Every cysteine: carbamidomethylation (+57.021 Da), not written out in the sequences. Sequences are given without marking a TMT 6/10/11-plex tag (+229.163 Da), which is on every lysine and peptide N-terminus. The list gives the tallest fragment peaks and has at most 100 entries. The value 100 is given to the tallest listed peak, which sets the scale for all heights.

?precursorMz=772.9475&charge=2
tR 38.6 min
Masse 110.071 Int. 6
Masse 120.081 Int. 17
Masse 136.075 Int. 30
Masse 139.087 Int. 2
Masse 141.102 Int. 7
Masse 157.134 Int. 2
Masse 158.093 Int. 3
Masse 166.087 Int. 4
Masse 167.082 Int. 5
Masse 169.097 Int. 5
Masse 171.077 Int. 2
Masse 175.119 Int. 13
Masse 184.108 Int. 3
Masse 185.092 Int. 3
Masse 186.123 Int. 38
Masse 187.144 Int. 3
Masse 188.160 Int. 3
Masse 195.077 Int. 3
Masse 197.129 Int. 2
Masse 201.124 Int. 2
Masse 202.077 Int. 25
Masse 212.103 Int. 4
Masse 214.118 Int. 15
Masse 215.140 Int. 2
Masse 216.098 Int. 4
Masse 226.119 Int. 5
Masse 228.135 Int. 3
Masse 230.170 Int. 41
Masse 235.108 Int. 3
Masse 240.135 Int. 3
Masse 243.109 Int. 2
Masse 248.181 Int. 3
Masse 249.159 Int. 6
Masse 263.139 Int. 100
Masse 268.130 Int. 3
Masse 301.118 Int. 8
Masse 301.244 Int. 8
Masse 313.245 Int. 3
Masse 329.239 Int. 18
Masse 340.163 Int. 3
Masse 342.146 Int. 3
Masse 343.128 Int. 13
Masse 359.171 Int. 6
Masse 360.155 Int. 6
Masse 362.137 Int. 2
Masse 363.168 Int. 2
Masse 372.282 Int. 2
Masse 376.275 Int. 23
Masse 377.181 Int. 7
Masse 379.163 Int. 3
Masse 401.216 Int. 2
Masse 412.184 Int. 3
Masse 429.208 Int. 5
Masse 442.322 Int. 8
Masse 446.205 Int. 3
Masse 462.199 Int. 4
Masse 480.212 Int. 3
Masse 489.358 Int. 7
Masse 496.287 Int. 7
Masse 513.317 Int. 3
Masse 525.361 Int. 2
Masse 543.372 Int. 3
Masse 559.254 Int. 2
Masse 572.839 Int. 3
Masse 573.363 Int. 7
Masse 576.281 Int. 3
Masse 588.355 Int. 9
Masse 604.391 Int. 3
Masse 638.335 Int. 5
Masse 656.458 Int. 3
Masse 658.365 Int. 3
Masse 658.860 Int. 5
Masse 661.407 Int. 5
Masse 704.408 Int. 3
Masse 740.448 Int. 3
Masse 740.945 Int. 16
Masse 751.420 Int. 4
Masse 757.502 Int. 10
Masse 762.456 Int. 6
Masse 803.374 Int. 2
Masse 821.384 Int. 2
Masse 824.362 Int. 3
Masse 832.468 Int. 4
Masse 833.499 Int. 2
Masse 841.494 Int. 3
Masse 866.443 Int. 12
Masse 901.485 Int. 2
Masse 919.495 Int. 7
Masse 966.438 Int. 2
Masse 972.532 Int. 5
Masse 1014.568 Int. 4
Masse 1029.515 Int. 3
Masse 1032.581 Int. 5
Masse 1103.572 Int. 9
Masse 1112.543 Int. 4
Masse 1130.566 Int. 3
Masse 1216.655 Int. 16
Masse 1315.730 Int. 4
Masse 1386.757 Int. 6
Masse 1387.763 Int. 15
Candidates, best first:
- VIMMQSLPQIR | secure
Modifications: only the fixed ones
Formula: C65[13C]4H122N17[15N]O17S2
Calculated mass: 1543.8781 Da
Matched intensity: 22%
Backbone bonds with an ion: 8 of 10
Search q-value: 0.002
Stretches of unproven order: P8-I10
Peak annotations:
ion	m/z
y1-NH3	158.093
y1	175.119
intact tag	230.170
a1	301.244
b1	329.239
b2	442.322
y4-NH3	496.287
y4	513.317
b3	573.363
b4	704.408
b5	832.468
y7	841.494
b6-H2O	901.485
b6	919.495
y8	972.532
b7-H2O	1014.568
b7	1032.581
y9	1103.572
y10	1216.655

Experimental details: The sample under study is from Chryseobacterium sp. P567. The sample: strain: WX1; material: cells; time: 24 h; medium: doxycycline degradation medium. Digestion was done with trypsin. Run on Orbitrap Exploris 480, fragmented with HCD.